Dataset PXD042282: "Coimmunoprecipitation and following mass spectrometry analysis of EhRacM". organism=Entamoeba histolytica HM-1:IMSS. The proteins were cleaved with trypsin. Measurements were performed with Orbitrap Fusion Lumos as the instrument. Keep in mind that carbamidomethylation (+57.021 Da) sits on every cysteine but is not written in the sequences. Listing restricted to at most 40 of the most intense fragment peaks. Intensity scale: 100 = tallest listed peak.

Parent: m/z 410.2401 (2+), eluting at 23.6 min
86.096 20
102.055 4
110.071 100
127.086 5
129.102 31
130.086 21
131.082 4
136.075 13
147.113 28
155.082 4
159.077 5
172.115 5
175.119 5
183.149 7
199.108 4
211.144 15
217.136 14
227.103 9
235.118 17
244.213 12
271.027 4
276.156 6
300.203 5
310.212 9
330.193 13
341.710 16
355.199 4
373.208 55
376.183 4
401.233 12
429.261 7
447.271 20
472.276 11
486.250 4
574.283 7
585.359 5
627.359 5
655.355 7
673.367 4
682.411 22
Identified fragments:
y1	147.113
y2	276.156
y3	373.208
y4	472.276
y5	585.359
y6	682.411
y6++	341.710
b2	235.118
b4	447.271
b6	673.367
y1-H2O	129.102
y1-NH3	130.086
y3-H2O	355.199
b3-H2O	330.193
b4-H2O	429.261
b6-H2O	655.355
prec-H2O++	401.233
int(PL-CO)	183.149
int(PE-CO)	199.108
int(PL)	211.144
int(PE)	227.103
int(PLV)	310.212
immonium L/I	86.096
immonium E	102.055
immonium H	110.071
First choice: HPLVPEK - very high, 99%
PTMs: none | Molecular formula: C38H62N10O10 | Intensity explained: 82% | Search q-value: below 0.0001 | Precursor neutral mass: 818.466 Da | Order not shown by the fragments: none